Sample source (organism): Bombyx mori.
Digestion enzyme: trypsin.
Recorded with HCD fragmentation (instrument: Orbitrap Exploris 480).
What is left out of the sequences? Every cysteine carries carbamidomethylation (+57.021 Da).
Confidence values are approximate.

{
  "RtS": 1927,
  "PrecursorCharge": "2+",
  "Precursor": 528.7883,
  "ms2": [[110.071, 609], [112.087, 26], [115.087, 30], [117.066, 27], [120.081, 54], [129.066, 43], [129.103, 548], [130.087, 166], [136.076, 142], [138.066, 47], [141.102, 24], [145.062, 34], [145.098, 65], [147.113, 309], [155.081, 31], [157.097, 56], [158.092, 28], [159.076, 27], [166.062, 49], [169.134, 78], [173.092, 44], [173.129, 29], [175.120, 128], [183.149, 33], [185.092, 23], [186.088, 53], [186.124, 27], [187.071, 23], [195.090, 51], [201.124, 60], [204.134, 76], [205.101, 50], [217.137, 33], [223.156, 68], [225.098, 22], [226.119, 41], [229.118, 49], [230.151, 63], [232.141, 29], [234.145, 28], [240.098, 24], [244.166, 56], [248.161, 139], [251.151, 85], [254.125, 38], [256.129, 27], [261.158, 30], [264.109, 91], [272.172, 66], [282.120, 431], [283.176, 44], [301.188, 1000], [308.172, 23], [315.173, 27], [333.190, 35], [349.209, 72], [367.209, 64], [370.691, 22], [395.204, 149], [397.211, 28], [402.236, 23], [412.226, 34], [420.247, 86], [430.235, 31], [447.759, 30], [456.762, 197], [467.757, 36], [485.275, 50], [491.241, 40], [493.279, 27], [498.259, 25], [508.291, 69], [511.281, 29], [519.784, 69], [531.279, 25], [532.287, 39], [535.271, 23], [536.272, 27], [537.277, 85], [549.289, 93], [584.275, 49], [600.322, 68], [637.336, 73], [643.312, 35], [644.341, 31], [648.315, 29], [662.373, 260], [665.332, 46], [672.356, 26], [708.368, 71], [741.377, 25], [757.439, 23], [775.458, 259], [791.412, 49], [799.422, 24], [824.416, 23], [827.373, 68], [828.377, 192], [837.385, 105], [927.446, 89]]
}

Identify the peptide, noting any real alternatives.
SGHLLEATTK, secure, 99%

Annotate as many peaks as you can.
110.071 → imm(H)
117.066 → a_2
129.103 → y_1-H2O
130.087 → y_1-NH3
145.062 → b_2
145.098 → int AT-CO
147.113 → y_1
155.081 → int AT-H2O
173.092 → int AT
195.090 → int GH
223.156 → int HL-CO
230.151 → y_2-H2O
248.161 → y_2
251.151 → int HL
254.125 → a_3
264.109 → b_3-H2O
282.120 → b_3
308.172 → int GHL
349.209 → y_3
367.209 → a_4
395.204 → b_4
402.236 → y_4-H2O
420.247 → y_4
447.759 → y_8-H2O(2+)
456.762 → y_8(2+)
485.275 → y_9(2+)
493.279 → int HLLE
508.291 → b_5
519.784 → parent-H2O(2+)
531.279 → y_5-H2O
549.289 → y_5
637.336 → b_6
662.373 → y_6
708.368 → b_7
775.458 → y_7
791.412 → b_8-H2O

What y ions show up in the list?
y1, y2, y3, y4, y5, y6, y7, y8 and y9.

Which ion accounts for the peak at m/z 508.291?
The ion b_5 gives the peak at m/z 508.291; it corresponds to the first 5 residues (SGHLL), charge 1+.